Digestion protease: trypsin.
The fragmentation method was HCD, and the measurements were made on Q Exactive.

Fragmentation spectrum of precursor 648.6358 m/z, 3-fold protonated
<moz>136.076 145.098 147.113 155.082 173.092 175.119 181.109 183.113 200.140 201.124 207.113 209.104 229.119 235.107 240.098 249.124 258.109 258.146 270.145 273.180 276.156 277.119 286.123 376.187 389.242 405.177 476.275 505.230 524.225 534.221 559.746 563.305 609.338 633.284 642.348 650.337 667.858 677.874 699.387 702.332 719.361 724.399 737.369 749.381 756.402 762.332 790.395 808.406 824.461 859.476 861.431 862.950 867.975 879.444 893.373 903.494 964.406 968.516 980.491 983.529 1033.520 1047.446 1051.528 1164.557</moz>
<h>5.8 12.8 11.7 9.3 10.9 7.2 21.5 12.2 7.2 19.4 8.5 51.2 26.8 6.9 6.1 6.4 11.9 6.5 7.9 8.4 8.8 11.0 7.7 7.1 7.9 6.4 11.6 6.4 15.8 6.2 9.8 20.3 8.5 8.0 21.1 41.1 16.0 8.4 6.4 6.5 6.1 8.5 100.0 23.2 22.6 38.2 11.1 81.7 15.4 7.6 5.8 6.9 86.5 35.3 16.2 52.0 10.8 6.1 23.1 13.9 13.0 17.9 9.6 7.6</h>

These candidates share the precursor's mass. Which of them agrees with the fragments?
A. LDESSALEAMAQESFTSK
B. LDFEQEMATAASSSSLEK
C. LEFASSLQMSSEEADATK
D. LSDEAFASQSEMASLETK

It's B: LDFEQEMATAASSSSLEK. Matches (b and y ions) = 3 for A, 18 for B, 1 for C and 2 for D.

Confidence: 99%
Fragment matches: [(145.098, "internal AT-CO"), (147.113, "y(1)"), (155.082, "internal AT-H2O"), (173.092, "internal AT"), (201.124, "a(2)"), (229.119, "b(2)"), (240.098, "internal EQ-H2O"), (249.124, "internal FE-CO"), (258.109, "internal EQ"), (258.146, "y(2)-H2O"), (276.156, "y(2)"), (277.119, "internal FE"), (376.187, "b(3)"), (389.242, "y(3)"), (405.177, "internal FEQ"), (476.275, "y(4)"), (505.230, "b(4)"), (534.221, "internal FEQE"), (563.305, "y(5)"), (633.284, "b(5)"), (650.337, "y(6)"), (719.361, "y(7)-H2O"), (737.369, "y(7)"), (762.332, "b(6)"), (790.395, "y(8)-H2O"), (808.406, "y(8)"), (861.431, "y(9)-H2O"), (879.444, "y(9)"), (893.373, "b(7)"), (964.406, "b(8)"), (980.491, "y(10)"), (1033.520, "y(11)-H2O"), (1047.446, "b(9)-H2O"), (1051.528, "y(11)"), (1164.557, "y(12)-H2O")]